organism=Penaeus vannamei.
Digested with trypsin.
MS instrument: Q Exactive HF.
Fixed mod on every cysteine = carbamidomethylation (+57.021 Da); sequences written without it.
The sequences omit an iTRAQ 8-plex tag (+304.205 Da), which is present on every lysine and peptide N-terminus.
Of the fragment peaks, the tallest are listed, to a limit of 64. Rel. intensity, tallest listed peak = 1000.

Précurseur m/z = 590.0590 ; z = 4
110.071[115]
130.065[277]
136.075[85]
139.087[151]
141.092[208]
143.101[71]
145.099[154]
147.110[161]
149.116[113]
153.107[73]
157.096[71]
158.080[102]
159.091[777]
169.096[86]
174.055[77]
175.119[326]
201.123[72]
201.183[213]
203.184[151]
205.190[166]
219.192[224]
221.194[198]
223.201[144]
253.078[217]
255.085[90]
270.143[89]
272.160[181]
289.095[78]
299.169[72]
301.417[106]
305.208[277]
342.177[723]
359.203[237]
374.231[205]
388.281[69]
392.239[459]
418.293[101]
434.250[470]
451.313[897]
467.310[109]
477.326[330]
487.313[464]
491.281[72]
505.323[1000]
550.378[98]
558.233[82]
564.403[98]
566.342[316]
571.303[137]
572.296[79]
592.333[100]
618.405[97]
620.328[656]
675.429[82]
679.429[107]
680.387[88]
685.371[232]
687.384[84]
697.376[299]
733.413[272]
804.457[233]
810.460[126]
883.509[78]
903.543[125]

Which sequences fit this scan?
EWIAPATCQWIMDK
Confidence: 0.99

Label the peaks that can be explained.
| m/z | ion |
|---|---|
| 159.091 | Imm-W |
| 270.143 | int PAT |
| 305.208 | tag ion |
| 434.250 | b1 |
| 451.313 | y1 |
| 566.342 | y2 |
| 592.333 | a2 |
| 620.328 | b2 |
| 697.376 | y3 |
| 733.413 | b3 |
| 804.457 | b4 |
| 810.460 | y4 |

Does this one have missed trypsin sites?
Count: 0.

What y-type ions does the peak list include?
y1, y2, y3 and y4.

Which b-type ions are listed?
b1, b2, b3 and b4.

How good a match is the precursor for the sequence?
Using the theoretical m/z of 590.0615, one obtains an error of -4.2 ppm.